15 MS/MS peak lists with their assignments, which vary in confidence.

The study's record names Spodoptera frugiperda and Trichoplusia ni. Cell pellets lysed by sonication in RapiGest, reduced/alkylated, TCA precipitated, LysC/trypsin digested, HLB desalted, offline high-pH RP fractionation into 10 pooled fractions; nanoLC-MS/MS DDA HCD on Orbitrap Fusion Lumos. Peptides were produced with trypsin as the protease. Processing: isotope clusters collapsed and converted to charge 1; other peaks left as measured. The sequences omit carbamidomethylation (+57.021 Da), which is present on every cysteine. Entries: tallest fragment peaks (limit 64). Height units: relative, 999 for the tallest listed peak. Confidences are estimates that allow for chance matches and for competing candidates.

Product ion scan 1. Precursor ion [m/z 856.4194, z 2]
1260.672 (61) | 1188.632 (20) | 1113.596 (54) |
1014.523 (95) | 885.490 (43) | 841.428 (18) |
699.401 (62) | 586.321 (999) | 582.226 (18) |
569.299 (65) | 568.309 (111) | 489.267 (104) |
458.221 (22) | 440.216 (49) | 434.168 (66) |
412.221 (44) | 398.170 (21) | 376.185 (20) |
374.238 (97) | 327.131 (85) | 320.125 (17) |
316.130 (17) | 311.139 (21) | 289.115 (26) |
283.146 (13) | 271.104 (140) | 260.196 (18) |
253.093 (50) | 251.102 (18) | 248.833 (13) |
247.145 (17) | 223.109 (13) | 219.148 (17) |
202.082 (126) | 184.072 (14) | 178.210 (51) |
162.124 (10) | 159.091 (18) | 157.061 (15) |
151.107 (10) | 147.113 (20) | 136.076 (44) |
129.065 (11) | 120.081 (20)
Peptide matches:
1) NSSYFVEWIPN(deam)NLK (good, 90%)
2) NSSYFVEWIPNN(deam)LK (speculative, 5%)
Formula: C80H114N18O24 | Precursor error: -0.6 ppm | Bond coverage: 12 of 13 | Order taken from the database: N1-S2
Annotation (first sequence): imm. F = 120.081 | imm. Y = 136.076 | y1 = 147.113 | imm. W = 159.091 | b2-H2O = 184.072 | b2 = 202.082 | int(FV-CO) = 219.148 | int(SY-CO) = 223.109 | int(FV) = 247.145 | int(SY) = 251.102 | y2 = 260.196 | b3-H2O = 271.104 | int(YF-CO) = 283.146 | b3 = 289.115 | int(YF) = 311.139 | int(EW) = 316.130 | int(PN(deam)N) = 327.131 | y3 = 374.238 | int(FVE) = 376.185 | int(SYF) = 398.170 | b4-H2O = 434.168 | int(IPN(deam)N) = 440.216 | y4 = 489.267 | y5-NH3 = 569.299 | b5-NH3 = 582.226 | y5 = 586.321 | y6 = 699.401 | y7 = 885.490 | y8 = 1014.523 | y9 = 1113.596 | y10 = 1260.672

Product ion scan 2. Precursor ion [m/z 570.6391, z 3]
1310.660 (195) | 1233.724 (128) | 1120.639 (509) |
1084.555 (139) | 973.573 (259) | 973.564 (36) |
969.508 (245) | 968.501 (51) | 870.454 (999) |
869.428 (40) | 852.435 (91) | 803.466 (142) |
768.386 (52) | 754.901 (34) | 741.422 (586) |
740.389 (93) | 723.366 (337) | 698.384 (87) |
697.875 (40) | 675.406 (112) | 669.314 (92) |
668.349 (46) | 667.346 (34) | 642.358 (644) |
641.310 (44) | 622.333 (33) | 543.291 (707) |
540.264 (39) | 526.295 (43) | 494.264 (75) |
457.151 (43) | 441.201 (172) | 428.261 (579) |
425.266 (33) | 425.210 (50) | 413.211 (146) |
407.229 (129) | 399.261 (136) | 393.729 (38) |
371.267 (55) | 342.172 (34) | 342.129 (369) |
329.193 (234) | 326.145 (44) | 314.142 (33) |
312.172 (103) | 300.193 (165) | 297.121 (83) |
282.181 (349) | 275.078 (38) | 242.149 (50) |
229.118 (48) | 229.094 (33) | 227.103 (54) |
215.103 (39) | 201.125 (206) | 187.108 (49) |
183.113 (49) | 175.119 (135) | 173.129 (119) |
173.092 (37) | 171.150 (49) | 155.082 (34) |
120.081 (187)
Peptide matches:
1) VTVVPEDVEVVDVGPR with an M+1 precursor (good, 90%)
Formula: C75H125N19O26 | Bond coverage: 12 of 15 | Taxon: Trichoplusia ni | Order taken from the database: V1-T2, P5-E6, G14-P15
Annotation: int(GP) = 155.082 | a2 = 173.129 | y1 = 175.119 | b2-H2O = 183.113 | int(DV-CO) = 187.108 | b2 = 201.125 | int(DV) = 215.103 | int(PE) = 227.103 | int(VE) = 229.118 | b3-H2O = 282.181 | b3 = 300.193 | y3-NH3 = 312.172 | y3 = 329.193 | int(PED) = 342.129 | a4 = 371.267 | b4 = 399.261 | y4 = 428.261 | int(VPED) = 441.201 | y5 = 543.291 | y6 = 642.358 | int(PEDVEV) = 669.314 | b7 = 740.389 | y7 = 741.422 | y14++ = 754.901 | y8 = 870.454 | b9 = 968.501 | b9 isotope = 969.508 | y10 = 1084.555 | y12 = 1310.660

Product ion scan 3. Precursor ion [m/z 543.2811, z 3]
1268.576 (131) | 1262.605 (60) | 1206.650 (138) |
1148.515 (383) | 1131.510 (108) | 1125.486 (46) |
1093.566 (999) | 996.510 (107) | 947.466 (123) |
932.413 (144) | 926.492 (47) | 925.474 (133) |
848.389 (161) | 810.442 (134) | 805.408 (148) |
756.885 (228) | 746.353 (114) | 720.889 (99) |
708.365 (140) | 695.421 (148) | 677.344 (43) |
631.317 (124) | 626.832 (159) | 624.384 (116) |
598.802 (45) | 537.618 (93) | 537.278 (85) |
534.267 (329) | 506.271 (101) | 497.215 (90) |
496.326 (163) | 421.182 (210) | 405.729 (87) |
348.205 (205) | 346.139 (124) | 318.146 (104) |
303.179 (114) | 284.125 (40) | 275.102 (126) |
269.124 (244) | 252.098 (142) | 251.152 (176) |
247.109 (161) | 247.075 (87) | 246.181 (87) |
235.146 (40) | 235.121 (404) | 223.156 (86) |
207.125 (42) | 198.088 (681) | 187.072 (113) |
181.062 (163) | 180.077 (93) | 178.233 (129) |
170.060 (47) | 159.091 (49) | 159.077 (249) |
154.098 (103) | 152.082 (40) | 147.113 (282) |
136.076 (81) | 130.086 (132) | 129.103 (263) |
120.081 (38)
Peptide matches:
1) DAPHLPADDAQHLVK with an M+1 precursor (firm, 99%)
Formula: C71H111N21O23 | Bond coverage: 13 of 14 | Taxon: Trichoplusia ni | Order taken from the database: D1-A2
Annotation: y1-H2O = 129.103 | y1-NH3 = 130.086 | y1 = 147.113 | a2 = 159.077 | b2 = 187.072 | int(PH-CO) = 207.125 | int(HL-CO) = 223.156 | int(PH) = 235.121 | y2 = 246.181 | int(HL) = 251.152 | b3 = 284.125 | int(PHL) = 348.205 | y7++ = 405.729 | b4 = 421.182 | y4 = 496.326 | a5 = 506.271 | b5 = 534.267 | precursor-NH3+++ = 537.278 | y5 = 624.384 | b6 = 631.317 | y6 = 695.421 | y13++ = 720.889 | y7 = 810.442 | y8 = 925.474 | b9 = 932.413 | y9 = 996.510 | y10 = 1093.566 | b11 = 1131.510 | y11 = 1206.650 | b12 = 1268.576

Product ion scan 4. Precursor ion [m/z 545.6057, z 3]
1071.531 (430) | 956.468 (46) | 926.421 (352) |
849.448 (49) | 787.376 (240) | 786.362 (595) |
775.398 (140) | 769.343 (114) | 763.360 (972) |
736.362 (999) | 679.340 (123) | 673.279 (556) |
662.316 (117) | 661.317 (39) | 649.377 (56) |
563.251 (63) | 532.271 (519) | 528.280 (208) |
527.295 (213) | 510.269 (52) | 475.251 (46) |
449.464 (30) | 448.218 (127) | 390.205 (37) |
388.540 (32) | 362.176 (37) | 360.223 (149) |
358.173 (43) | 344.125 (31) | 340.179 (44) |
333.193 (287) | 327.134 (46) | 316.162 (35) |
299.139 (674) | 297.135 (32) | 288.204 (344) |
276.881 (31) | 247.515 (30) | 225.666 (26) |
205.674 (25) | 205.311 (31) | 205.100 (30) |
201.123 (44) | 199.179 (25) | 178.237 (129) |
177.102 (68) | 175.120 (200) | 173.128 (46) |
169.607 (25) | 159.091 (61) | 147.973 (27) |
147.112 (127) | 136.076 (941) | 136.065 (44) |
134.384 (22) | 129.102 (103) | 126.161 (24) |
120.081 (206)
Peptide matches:
1) KNDDAELLGFGN(deam)NVK (good, 95%)
Formula: C70H111N19O26 | Precursor error: +0.3 ppm | Bond coverage: 9 of 14 | Taxon: Trichoplusia ni | Order taken from the database: K1-D3, D4-E6, N13-V14
Annotation: imm. F = 120.081 | y1-H2O = 129.102 | y1 = 147.112 | b3 = 358.173 | y3 = 360.223 | y4 = 475.251 | y5 = 532.271 | y6-NH3 = 662.316 | b6 = 673.279 | y6 = 679.340 | y7 = 736.362 | b7-NH3 = 769.343 | b7 = 786.362 | y8 = 849.448 | b9 = 956.468

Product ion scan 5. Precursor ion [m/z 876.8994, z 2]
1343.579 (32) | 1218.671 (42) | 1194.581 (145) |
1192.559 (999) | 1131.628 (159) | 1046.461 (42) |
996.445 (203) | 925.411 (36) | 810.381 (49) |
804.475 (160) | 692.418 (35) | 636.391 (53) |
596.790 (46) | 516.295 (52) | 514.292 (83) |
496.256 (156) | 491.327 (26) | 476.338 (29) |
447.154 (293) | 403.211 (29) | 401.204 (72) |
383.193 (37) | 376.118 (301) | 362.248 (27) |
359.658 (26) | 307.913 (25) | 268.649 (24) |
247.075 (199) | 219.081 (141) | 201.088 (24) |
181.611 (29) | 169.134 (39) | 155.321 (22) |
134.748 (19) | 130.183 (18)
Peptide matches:
1) DMEALPVADAENPHDK with an M+1 precursor (firm, 99%)
Formula: C73H114N20O28S | Bond coverage: 8 of 15 | Taxon: Trichoplusia ni | Order taken from the database: D1-M2, P6-V7, A10-N12, P13-K16
Annotation: int(EA) = 201.088 | a2 = 219.081 | b2 = 247.075 | b3 = 376.118 | int(PVAD) = 383.193 | b4 = 447.154 | y4 = 496.256 | y11++ = 596.790 | y7 = 810.381 | y8 = 925.411 | y9 = 996.445 | y11 = 1192.559

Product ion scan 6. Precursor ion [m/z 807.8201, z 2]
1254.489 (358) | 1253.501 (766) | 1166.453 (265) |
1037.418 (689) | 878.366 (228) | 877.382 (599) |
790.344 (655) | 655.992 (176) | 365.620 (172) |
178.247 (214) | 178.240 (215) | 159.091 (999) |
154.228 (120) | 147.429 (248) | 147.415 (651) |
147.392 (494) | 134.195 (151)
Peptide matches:
1) SSWSECSPNGEMSR with an M+1 precursor (good, 90%)
Formula: C63H96N20O26S2 | Bond coverage: 5 of 13 | Order taken from the database: S1-W3, P8-R14
Annotation: imm. W = 159.091 | y7 = 790.344 | y8 = 877.382 | y9 = 1037.418 | y10 = 1166.453 | y11 = 1253.501

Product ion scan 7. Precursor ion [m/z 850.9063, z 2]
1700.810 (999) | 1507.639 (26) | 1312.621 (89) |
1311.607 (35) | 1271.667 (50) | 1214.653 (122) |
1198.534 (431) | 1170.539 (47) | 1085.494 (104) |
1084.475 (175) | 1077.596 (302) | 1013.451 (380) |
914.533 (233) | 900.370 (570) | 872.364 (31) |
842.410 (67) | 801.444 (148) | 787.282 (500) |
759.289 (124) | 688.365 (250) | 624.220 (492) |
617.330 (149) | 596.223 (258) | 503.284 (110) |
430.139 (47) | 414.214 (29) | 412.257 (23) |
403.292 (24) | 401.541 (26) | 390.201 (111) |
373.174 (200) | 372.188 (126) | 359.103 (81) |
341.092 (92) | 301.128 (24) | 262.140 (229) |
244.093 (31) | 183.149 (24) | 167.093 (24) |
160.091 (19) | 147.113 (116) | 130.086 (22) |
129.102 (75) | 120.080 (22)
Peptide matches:
1) CSQ(-nh3)AGHYLLANIQDK (fair, 75%)
Annotation: y1-H2O = 129.102 | y1-NH3 = 130.086 | y1 = 147.113 | int(QD) = 244.093 | y2 = 262.140 | int(HY) = 301.128 | b3-H2O = 341.092 | b3 = 359.103 | y3-H2O = 372.188 | y3-NH3 = 373.174 | y3 = 390.201 | int(LLAN) = 412.257 | int(HYL) = 414.214 | b4 = 430.139 | y4 = 503.284 | a6 = 596.223 | y5 = 617.330 | b6 = 624.220 | y6 = 688.365 | a7 = 759.289 | b7 = 787.282 | y7 = 801.444 | b8 = 900.370 | y8 = 914.533 | b9 = 1013.451 | y9 = 1077.596 | b10 = 1084.475 | a11 = 1170.539 | b11 = 1198.534 | y10 = 1214.653 | y11 = 1271.667 | b12 = 1311.607 | precursor = 1700.810

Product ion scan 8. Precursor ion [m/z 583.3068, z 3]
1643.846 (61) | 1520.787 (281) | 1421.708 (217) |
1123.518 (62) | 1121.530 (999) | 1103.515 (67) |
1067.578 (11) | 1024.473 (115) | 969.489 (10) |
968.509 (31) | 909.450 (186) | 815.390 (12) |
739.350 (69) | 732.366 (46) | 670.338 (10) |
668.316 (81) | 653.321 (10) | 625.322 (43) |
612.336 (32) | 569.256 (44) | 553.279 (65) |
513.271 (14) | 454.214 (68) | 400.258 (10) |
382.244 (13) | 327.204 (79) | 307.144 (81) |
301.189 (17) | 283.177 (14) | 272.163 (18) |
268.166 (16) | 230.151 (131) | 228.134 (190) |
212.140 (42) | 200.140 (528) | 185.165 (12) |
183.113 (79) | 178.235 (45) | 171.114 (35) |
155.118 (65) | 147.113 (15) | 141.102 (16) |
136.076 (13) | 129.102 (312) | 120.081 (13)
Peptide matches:
1) NLVATKPN(deam)GLADVFCK (firm, 99%)
Formula: C77H126N20O24S | Precursor error: +0.6 ppm | Bond coverage: 12 of 15 | Order taken from the database: N1-L2, A4-T5, G9-L10
Annotation: imm. F = 120.081 | y1-H2O = 129.102 | y1 = 147.113 | int(VA) = 171.114 | a2 = 200.140 | int(TK-H2O) = 212.140 | b2 = 228.134 | int(TK) = 230.151 | int(VAT) = 272.163 | int(ATK-H2O) = 283.177 | int(ATK) = 301.189 | y2 = 307.144 | b3 = 327.204 | int(VATK) = 400.258 | y3 = 454.214 | y4 = 553.279 | int(PN(deam)GLAD) = 569.256 | y11++ = 625.322 | y5 = 668.316 | y6 = 739.350 | y8 = 909.450 | y9 = 1024.473 | y10-H2O = 1103.515 | y10 = 1121.530 | y13 = 1421.708 | y14 = 1520.787

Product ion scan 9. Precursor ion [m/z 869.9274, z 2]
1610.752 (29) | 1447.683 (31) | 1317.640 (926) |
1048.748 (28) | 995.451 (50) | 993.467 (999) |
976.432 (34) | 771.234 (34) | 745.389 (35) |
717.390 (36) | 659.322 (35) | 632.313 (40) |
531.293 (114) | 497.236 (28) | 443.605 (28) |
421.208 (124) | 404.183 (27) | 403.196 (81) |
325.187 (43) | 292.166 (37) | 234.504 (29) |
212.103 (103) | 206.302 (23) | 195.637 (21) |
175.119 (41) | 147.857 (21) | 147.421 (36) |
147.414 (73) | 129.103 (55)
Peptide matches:
1) KYEPNIPSYDNIER with an M+1 precursor (good, 90%)
Formula: C77H116N20O26 | Bond coverage: 6 of 13 | Taxon: Trichoplusia ni | Order taken from the database: K1-Y2, P4-N5, P7-D10, N11-E13
Annotation: y1 = 175.119 | int(PN) = 212.103 | b2 = 292.166 | int(PNI) = 325.187 | b3-H2O = 403.196 | b3-NH3 = 404.183 | b3 = 421.208 | y8++ = 497.236 | y4 = 531.293 | b5 = 632.313 | y11++ = 659.322 | a6 = 717.390 | b6 = 745.389 | y8-NH3 = 976.432 | y8 = 993.467 | y11 = 1317.640

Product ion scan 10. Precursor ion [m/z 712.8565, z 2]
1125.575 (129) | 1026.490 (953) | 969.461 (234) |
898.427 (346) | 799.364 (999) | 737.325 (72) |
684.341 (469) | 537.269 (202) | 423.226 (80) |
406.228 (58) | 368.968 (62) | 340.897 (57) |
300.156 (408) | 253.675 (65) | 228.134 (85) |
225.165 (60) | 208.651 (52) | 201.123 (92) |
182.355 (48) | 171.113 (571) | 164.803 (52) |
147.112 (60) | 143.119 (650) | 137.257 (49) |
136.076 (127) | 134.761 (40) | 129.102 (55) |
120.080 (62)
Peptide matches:
1) GIEVGAVN(deam)FNFEK (firm, 99%)
Formula: C65H97N15O21 | Precursor error: +0.1 ppm | Bond coverage: 10 of 12 | Taxon: Trichoplusia ni | Order taken from the database: G1-I2, F11-E12
Annotation: imm. F = 120.080 | y1-H2O = 129.102 | a2 = 143.119 | y1 = 147.112 | b2 = 171.113 | int(VGA) = 228.134 | b3 = 300.156 | y3 = 423.226 | y4 = 537.269 | y5 = 684.341 | y6 = 799.364 | y7 = 898.427 | y8 = 969.461 | y9 = 1026.490 | y10 = 1125.575

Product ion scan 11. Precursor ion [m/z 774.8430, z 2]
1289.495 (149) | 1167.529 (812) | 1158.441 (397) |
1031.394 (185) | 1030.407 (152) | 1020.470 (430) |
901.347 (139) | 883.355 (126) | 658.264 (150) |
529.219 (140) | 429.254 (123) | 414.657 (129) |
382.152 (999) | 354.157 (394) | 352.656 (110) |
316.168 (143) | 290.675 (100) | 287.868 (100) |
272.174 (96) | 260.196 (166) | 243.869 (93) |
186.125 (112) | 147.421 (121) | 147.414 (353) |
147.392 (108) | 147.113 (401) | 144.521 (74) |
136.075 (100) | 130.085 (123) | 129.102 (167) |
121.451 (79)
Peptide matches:
1) FN(-nh3)HFEDQEQMIK (fair, 70%)
Annotation: y1-H2O = 129.102 | y1-NH3 = 130.085 | y1 = 147.113 | y2 = 260.196 | a3 = 354.157 | b3 = 382.152 | b4 = 529.219 | b5 = 658.264 | b7 = 901.347 | y8 = 1020.470 | b8 = 1030.407 | b9 = 1158.441 | y9 = 1167.529 | b10 = 1289.495

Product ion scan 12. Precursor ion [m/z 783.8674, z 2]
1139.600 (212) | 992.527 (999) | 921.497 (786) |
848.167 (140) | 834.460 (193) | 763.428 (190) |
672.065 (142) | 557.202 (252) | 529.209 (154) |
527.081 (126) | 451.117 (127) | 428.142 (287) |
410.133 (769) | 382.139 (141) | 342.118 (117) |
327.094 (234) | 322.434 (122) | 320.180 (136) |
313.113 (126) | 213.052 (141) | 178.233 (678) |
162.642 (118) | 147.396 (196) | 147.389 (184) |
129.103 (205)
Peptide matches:
1) DN(-nh3)NTFASASLDTTVK (tentative, 60%)
2) DNN(-nh3)TFASASLDTTVK (speculative, 10%)
Annotation (first sequence): y1-H2O = 129.103 | b2 = 213.052 | int(N(-nh3)NT) = 313.113 | b3 = 327.094 | b4-H2O = 410.133 | b4 = 428.142 | b5-H2O = 557.202 | y7 = 763.428 | y8 = 834.460 | y9 = 921.497 | y10 = 992.527 | y11 = 1139.600

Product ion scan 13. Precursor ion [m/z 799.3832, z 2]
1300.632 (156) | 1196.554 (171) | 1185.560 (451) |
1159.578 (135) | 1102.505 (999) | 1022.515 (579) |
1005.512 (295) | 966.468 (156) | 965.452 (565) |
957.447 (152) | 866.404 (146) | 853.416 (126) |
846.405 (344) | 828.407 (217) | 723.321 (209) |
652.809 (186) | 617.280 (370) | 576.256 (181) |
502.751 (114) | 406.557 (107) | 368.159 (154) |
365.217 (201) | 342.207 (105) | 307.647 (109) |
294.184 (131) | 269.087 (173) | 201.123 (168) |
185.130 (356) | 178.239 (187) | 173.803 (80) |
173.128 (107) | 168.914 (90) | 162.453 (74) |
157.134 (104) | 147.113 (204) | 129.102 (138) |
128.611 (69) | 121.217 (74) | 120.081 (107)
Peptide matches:
1) N(-nh3)NGVAHFLEHMAFK (speculative, 35%)
2) NN(-nh3)GVAHFLEHMAFK (speculative, 35%)
Annotation (first sequence): imm. F = 120.081 | y1-H2O = 129.102 | y1 = 147.113 | b3 = 269.087 | y2 = 294.184 | y3 = 365.217 | b4 = 368.159 | y8-H2O++ = 502.751 | b6 = 576.256 | b11++ = 617.280 | b7 = 723.321 | b9 = 965.452 | y8 = 1022.515 | b10 = 1102.505 | y9 = 1159.578

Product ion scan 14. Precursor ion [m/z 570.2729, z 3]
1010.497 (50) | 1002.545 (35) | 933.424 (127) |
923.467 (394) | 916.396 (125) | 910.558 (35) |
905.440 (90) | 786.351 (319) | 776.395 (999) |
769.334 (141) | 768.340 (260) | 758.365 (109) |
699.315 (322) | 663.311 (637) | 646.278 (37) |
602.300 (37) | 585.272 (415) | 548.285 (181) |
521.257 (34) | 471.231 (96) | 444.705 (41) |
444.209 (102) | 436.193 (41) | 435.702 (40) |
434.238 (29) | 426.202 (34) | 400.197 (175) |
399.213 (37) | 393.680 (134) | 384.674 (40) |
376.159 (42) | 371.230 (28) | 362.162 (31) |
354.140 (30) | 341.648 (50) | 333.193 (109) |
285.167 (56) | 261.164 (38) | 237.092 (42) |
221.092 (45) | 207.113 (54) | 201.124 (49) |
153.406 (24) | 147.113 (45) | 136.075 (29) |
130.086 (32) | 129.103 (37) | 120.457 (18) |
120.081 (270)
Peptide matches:
1) RQN(deam)ANNSFIDNTWK (good, 95%)
Formula: C73H109N23O25 | Precursor error: +0.2 ppm | Bond coverage: 12 of 13 | Taxon: Trichoplusia ni | Order taken from the database: R1-Q2
Annotation: imm. F = 120.081 | y1-H2O = 129.103 | y1-NH3 = 130.086 | y1 = 147.113 | b2 = 285.167 | y2 = 333.193 | b6-NH3++ = 341.648 | b7-H2O++ = 384.674 | b7++ = 393.680 | b3 = 400.197 | y3 = 434.238 | int(IDNT) = 444.209 | b4 = 471.231 | y4 = 548.285 | b5 = 585.272 | y5-NH3 = 646.278 | y5 = 663.311 | b6 = 699.315 | b7-H2O = 768.340 | b7-NH3 = 769.334 | y6 = 776.395 | b7 = 786.351 | y7-H2O = 905.440 | b8-NH3 = 916.396 | y7 = 923.467 | b8 = 933.424 | y8 = 1010.497

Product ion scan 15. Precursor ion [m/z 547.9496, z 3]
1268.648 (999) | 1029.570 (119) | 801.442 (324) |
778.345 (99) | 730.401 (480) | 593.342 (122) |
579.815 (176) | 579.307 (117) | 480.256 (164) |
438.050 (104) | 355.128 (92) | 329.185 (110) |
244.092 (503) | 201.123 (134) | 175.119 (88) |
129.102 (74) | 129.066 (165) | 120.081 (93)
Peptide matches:
1) GADIQENLAHITGFR (firm, 99%)
Formula: C71H112N22O23 | Precursor error: -0.1 ppm | Bond coverage: 8 of 14 | Taxon: Trichoplusia ni | Order taken from the database: G1-A2, I4-Q5, E6-L8, T12-F14
Annotation: imm. F = 120.081 | b2 = 129.066 | y1 = 175.119 | b3 = 244.092 | y4 = 480.256 | y10++ = 579.307 | y5 = 593.342 | y6 = 730.401 | y7 = 801.442 | y11-NH3 = 1268.648